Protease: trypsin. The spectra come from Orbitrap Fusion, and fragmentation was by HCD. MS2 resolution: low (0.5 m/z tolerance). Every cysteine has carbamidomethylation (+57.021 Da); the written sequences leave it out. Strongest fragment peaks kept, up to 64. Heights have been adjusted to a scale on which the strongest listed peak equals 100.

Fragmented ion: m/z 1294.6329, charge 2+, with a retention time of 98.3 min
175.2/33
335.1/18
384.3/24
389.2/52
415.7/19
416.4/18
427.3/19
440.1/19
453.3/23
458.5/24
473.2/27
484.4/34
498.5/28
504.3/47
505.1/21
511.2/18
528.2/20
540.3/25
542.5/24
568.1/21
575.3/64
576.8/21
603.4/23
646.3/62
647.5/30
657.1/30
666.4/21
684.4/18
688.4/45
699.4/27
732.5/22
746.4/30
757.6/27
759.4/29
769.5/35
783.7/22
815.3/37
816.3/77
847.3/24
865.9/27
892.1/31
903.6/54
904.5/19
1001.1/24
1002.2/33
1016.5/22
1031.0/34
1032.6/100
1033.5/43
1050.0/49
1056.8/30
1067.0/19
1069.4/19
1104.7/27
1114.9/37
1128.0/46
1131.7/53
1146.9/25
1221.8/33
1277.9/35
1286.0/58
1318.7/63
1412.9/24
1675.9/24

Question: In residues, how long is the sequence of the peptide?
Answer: The peptide has 26 residues.

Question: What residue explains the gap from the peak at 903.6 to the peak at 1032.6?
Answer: They sit 129.0 apart, and that matches glutamate (E) (residue mass 129.0).

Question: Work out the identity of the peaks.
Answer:
175.2: y1+
389.2: y3+
440.1: b5-H2O+
504.3: y4+
505.1: y4+ isotope
511.2: b6-H2O+
575.3: y5+
646.3: y6+
657.1: b8+
759.4: y7+
815.3: b10+
816.3: y8+
903.6: y9+
904.5: y9+ isotope
1002.2: y19++
1032.6: y10+
1033.5: y10+ isotope
1131.7: y11+
1286.0: parent-H2O++

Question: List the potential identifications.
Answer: IAASDAGAGTVDLEWVESGLAADVDR, 99%

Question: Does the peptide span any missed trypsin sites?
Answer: There are none.

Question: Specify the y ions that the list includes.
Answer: y1, y3, y4, y5, y6, y7, y8, y9, y10, y11 and y19.

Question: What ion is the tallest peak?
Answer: m/z 1032.6 = y10+; the last 10 residues (ESGLAADVDR), charge 1+.

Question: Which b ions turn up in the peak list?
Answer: b8 and b10.